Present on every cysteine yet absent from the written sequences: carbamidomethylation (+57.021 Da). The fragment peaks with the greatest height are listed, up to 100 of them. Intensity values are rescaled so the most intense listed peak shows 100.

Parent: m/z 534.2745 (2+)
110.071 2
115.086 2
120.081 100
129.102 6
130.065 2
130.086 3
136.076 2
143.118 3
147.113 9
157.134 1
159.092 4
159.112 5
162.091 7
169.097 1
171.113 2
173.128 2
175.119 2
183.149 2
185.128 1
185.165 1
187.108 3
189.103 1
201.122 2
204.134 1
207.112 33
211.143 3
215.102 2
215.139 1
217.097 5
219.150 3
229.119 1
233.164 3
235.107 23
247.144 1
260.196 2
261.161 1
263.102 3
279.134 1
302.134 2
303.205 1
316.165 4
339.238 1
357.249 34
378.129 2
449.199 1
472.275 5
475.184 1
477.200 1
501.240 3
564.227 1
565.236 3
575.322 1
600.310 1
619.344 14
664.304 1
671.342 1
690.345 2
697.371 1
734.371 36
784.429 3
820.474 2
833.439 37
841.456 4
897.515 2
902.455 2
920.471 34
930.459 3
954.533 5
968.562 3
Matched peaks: y1 +K = 147.11, y2 +L = 260.20, y3 +P = 357.25, y4 +D = 472.28, y5 +F = 619.34, y6 +D = 734.37, y7 +V = 833.44, y8 +S = 920.47, b2 +FS = 235.11, b4 +VD = 449.20, y1-H2O = 129.10, y1-NH3 = 130.09, y3-H2O = 339.24, y8-H2O = 902.46, b2-H2O = 217.10, b3-H2O = 316.17, a2 = 207.11, int SV-CO = 159.11, int SV-H2O = 169.10, int PL-CO = 183.15, int SV = 187.11, int PL = 211.14, int VD = 215.10, int DF = 263.10, int SVD = 302.13, int DFD = 378.13, int DFDP = 475.18, int VDFD = 477.20, imm(F) = 120.08
Peptide: FSVDFDPLK
Match confidence: 0.99
Elemental formula: C51H74N10O15
Monoisotopic mass: 1066.5335 Da
Share of listed intensity explained: 82%
Backbone bonds with an ion: 8 of 8
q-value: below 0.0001
Neutral mass: 1066.534 Da
Order not shown by the fragments: none

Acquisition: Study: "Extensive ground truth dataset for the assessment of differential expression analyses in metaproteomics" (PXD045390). Enzymatic digestion was performed using trypsin. Mass spectrometer Orbitrap Exploris 480, fragmentation HCD.